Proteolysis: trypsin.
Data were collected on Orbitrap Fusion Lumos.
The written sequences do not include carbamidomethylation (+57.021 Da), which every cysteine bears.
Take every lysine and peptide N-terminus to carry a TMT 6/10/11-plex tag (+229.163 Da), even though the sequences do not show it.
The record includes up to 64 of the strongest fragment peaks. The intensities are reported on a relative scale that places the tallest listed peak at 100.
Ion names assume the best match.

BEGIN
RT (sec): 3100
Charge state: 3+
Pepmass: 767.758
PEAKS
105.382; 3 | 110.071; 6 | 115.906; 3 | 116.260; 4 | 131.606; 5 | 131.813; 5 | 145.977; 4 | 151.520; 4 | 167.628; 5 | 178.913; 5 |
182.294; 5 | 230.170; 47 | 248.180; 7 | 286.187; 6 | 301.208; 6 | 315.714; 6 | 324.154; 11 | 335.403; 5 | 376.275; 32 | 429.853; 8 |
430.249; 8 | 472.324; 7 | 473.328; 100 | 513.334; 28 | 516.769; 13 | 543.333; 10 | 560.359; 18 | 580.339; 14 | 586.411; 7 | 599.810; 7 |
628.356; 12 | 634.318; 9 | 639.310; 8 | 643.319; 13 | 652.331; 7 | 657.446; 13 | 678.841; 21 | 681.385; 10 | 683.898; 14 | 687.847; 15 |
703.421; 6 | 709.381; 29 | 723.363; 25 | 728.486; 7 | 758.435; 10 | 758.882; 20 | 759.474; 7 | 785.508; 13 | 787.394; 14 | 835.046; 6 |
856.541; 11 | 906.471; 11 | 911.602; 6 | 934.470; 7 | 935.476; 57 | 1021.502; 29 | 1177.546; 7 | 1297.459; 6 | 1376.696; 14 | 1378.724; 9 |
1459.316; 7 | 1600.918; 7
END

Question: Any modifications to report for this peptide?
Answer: No, there is none to report.

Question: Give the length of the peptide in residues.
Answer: Residue count: 19.

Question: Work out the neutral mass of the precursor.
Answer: 2300.252 Da [(m/z − 1.00728) × 3].

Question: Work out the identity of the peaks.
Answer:
y1 376.275
y2 473.328
y3 586.411
y4 657.446
y5 728.486
y6 785.508
y7 856.541
y10 2+ 543.333
y13 2+ 683.898
b3 580.339
b4 709.381
b6 935.476
b7 2+ 516.769
b10 2+ 652.331
b11 2+ 687.847
b12 2+ 723.363
b13 2+ 758.882
b14 2+ 787.394
b9-H2O 2+ 599.810
b10-H2O 2+ 643.319
b11-H2O 2+ 678.841
a4 681.385
internal-PEP 324.154
imm. H 110.071
cleaved tag 230.170

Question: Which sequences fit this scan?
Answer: VNHEPEPPSSAAAGAALPK
Confidence: near certain, 99%

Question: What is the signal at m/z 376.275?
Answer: mz=376.275; ion=y1; description=the last residue (K), charge 1+

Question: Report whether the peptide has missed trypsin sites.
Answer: No site was missed.

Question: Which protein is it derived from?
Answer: Bridging integrator 1 (BIN1, A0ABI7YY02), residues 327 to 345.

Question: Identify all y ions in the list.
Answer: y1, y2, y3, y4, y5, y6, y7, y10 and y13.